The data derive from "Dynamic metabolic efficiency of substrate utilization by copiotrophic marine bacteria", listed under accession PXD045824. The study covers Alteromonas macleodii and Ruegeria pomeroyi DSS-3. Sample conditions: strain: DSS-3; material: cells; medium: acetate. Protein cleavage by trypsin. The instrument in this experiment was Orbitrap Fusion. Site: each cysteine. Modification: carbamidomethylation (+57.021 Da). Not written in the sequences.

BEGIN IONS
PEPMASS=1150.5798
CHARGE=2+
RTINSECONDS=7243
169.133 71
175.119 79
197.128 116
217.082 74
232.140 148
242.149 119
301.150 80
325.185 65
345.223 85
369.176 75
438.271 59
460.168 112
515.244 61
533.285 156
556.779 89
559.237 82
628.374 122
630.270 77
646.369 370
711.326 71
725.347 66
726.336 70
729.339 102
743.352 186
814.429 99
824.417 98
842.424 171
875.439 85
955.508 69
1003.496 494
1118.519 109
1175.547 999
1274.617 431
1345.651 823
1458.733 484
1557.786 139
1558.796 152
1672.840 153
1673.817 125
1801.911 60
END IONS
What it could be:
* LGLSEQDVIAVGDGANDLGMLGR	secure
Modified residues: none | Monoisotopic mass: 2299.1478 Da | Explained intensity: 76% | Protein: Phosphoserine phosphatase (serB-2, Q5LN59) | Residues: 237-259 | Taxon: Ruegeria pomeroyi | Neutral mass: 2299.145 Da
Interpreted peaks:
1175.547: y(12)
1345.651: y(14)
1003.496: y(10)
1458.733: y(15)
1274.617: y(13)
646.369: y(6)
743.352: b(7)
842.424: b(8)
533.285: y(5)
1672.840: y(17)
232.140: y(2)
460.168: internal SEQD
1118.519: y(11)
814.429: a(8)
824.417: b(8)-H2O
345.223: y(3)
875.439: y(8)
175.119: y(1)
217.082: internal SE
726.336: b(7)-NH3
955.508: b(9)
725.347: b(7)-H2O